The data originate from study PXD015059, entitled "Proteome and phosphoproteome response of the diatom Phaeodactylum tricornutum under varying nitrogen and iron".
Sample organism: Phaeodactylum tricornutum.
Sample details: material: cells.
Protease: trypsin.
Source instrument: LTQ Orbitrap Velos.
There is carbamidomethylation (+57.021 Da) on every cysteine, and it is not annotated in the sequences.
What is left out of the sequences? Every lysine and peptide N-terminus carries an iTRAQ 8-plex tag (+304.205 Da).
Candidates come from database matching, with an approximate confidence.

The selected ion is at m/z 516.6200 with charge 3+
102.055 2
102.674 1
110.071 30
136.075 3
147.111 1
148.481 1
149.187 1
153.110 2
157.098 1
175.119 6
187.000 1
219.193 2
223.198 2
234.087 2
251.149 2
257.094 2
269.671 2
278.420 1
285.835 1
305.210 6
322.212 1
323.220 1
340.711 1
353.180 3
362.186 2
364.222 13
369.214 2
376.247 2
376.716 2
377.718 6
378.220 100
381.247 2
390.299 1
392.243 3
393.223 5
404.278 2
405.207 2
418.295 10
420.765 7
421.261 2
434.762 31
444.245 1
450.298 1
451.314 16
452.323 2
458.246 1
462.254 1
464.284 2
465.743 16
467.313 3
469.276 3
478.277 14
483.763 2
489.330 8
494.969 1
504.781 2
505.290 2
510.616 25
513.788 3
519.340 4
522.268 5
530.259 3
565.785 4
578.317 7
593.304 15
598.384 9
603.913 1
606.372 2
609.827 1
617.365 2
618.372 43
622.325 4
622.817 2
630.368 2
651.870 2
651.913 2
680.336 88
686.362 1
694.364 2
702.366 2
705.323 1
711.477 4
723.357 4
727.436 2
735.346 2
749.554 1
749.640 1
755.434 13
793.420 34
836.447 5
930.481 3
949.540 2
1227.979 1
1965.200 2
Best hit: IAEHLSAEFAR
Reliability: 0.99
Modified residues: only the fixed ones
Calculated mass: 1546.8410 Da
Precursor mass error: -1.9 ppm
Organism: Phaeodactylum tricornutum
Order not shown by the fragments: F9-A10
What each peak is:
y1 175.119
y3 393.223
y4 522.268
y5 593.304
y6 680.336
y7 793.420
y8 930.481
y8++ 465.743
y9++ 530.259
y10++ 565.785
b1 418.295
b2 489.330
b3 618.372
b4 755.434
b4++ 378.220
b5++ 434.762
b6++ 478.277
b7++ 513.788
b8++ 578.317
b4-H2O++ 369.214
b6-H2O++ 469.276
a1 390.299
a4 727.436
prec-H2O+++ 510.616
HL internal 251.149
E immonium 102.055
H immonium 110.071
tag ion 305.210